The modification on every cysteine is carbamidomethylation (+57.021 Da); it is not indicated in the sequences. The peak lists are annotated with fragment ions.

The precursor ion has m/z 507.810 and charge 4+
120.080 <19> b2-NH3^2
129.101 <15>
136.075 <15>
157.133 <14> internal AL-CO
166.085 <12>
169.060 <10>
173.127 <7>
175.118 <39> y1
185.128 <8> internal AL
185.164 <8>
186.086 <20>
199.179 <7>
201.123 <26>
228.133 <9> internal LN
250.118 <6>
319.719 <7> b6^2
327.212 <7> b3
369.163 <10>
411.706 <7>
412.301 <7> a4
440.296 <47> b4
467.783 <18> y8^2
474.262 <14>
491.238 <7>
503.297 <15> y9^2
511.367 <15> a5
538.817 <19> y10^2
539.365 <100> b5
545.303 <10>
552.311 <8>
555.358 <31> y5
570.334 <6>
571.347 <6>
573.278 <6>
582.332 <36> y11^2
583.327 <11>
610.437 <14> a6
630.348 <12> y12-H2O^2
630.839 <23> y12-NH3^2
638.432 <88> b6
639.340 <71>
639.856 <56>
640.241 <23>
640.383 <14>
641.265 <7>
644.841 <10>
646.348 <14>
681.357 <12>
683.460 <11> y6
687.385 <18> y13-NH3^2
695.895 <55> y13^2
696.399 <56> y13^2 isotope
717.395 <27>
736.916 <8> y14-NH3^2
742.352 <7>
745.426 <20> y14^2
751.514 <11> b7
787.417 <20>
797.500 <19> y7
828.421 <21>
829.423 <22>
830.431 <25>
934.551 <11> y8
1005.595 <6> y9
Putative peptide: RVALVVLNSAAHNKPALVR (confidence 0.99)
Modified residues: none
Calculated mass: 2027.2116 Da
Explained intensity: 58%
Bonds covered: 13 of 18
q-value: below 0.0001
Source protein: Cullin-associated NEDD8-dissociated protein 1 (cand-1, G5ED41)
Species: Caenorhabditis elegans

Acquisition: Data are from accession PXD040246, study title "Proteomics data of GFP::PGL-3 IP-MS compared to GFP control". The sample material stems from Caenorhabditis elegans. Experimental condition: material: embryos; treatment: heat stress (26 °C); extract: GFP-Trap immunoprecipitation. Digestion of the proteins employed trypsin. The instrument was Orbitrap Exploris 480, and the fragmentation method was HCD.